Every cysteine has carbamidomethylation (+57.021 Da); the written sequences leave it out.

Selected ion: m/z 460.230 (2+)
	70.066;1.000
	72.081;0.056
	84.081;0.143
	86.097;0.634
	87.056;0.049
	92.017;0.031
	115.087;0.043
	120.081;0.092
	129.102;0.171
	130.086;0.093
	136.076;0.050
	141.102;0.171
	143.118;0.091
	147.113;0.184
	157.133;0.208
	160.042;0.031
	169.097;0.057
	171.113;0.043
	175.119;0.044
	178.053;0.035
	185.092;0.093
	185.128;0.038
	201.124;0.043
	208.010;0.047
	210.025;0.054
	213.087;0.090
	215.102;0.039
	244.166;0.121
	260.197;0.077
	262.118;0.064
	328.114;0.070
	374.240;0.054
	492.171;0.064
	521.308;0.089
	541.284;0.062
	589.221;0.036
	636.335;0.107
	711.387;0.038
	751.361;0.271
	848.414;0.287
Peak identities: 147.113 -> y1 +K, 260.197 -> y2 +L, 374.240 -> y3 +N, 521.308 -> y4 +F, 636.335 -> y5 +D, 751.361 -> y6 +N(+0.98), 848.414 -> y7 +P, 169.097 -> b2 +AP, 129.102 -> y1-H2O, 130.086 -> y1-NH3, 141.102 -> a2, 185.092 -> internal PN(+0.98)-CO, 213.087 -> internal PN(+0.98), 262.118 -> internal FN, 328.114 -> internal PN(+0.98)D, 492.171 -> internal N(+0.98)DFN, 589.221 -> internal PN(+0.98)DFN, 70.066 -> immonium P, 84.081 -> immonium K-NH3, 86.097 -> immonium L/I, 87.056 -> immonium N, 120.081 -> immonium F
Interpretation: APN(+0.98)DFNLK
Assignment confidence: confident, 99%
Other contenders: -
Formula: C41H62N10O14
Monoisotopic mass: 918.4447 Da
Cleavages seen: 7 of 7
Measured neutral mass: 918.445 Da
Stretches of unproven order: none

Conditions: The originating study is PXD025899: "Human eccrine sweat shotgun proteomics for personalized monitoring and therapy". The sample is from Homo sapiens. Sample conditions: material: eccrine sweat; clinical group: healthy. Digestion enzyme: trypsin. What were the spectra measured on? Q Exactive Plus. The software merged each recognised isotope cluster into one peak at charge 1.